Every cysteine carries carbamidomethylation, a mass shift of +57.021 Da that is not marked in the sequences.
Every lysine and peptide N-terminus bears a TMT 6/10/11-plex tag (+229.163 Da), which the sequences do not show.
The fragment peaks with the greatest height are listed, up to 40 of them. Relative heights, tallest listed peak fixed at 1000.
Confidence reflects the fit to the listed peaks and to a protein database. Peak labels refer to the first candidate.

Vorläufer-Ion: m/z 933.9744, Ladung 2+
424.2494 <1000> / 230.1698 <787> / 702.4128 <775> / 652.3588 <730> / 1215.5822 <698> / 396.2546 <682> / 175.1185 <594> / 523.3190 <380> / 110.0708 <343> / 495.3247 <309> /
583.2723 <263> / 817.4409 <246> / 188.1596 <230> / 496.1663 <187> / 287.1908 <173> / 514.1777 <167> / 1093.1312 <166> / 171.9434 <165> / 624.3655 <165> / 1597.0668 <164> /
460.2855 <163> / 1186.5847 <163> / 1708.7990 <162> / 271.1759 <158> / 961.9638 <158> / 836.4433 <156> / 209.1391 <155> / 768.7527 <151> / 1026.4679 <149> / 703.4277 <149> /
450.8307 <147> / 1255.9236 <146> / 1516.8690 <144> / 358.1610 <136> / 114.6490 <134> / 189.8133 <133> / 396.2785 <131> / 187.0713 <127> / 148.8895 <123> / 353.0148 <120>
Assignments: y1+ 175.1185, y4+ 460.2855, y6+ 702.4128, y7+ 817.4409, y11+ 1215.5822, b1+ 287.1908, b2+ 424.2494, b3+ 523.3190, b4+ 652.3588, b9++ 583.2723, y2-NH3+ 271.1759, a2+ 396.2546, a3+ 495.3247, a4+ 624.3655, GE internal 187.0713, DLE internal 358.1610, PGEDD internal 514.1777, imm(H) 110.0708, whole tag 230.1698
Interpretation: GHVEPGEDDLETALR (99%)
Formula: C76[13C]4H128N21[15N]O29; Theoretical neutral mass: 1865.9322 Da; Precursor mass error: +1.1 ppm; Explained intensity: 71%; Bonds covered: 8 of 14; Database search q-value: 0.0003; From protein: Bis(5'-nucleosyl)-tetraphosphatase [asymmetrical] (NUDT2, P50583); Residues whose order the peaks leave open: P5-D8, L10-E11, T12-L14

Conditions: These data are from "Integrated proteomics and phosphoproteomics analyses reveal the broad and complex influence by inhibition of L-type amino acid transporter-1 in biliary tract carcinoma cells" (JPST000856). Species of origin: Homo sapiens. Sample conditions: strain: KKU-100; material: biliary tract cancer cells; extract: whole proteome. The proteins underwent trypsin digestion. The mass spectrometer used for acquisition was Q Exactive.